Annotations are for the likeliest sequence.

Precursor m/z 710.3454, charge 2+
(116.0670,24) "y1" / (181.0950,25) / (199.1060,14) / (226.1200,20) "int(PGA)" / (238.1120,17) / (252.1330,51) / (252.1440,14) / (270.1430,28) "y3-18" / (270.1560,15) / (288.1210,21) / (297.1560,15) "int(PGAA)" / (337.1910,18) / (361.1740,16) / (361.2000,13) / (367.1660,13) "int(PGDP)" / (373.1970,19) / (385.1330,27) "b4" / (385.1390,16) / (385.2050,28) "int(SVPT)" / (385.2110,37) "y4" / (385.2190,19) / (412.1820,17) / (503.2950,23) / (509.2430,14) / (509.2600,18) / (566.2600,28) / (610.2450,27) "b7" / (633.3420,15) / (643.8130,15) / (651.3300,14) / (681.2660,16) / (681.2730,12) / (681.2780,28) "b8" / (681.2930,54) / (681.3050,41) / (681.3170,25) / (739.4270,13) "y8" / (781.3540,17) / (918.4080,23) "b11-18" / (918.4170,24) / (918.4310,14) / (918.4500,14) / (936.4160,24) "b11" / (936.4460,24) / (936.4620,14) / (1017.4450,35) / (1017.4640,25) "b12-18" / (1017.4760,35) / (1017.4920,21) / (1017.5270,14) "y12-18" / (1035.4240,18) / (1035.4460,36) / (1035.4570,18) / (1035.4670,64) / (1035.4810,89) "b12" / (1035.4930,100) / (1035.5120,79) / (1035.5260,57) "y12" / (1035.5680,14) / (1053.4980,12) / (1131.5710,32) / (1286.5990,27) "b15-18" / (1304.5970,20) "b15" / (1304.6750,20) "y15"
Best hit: DPGDPGAAPASVPTAP
ID confidence: 90%
Formula: C61H94N16O23 | Calculated mass: 1418.6678 Da | Backbone bonds with an ion: 7 of 15 | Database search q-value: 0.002 | From protein: Immunity-related GTPase family Q protein (IRGQ, Q8WZA9) | Location: 246-261 | Neutral mass: 1418.676 Da

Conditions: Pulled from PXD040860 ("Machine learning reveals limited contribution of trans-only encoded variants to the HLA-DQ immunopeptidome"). The sample under study is from Homo sapiens. Sample details: run type: fraction series; strain: IHW09075; material: HLA-homozygous B lymphoblastoid cells; medium: RPMI with 15% fetal bovine serum and sodium pyruvate; extract: HLA-DQ-bound peptides (SPVL3 antibody affinity eluate); fraction: RP-HPLC fraction 18. Digestion: none; peptides measured without protease treatment. Tandem mass spectra were obtained on TripleTOF 5600.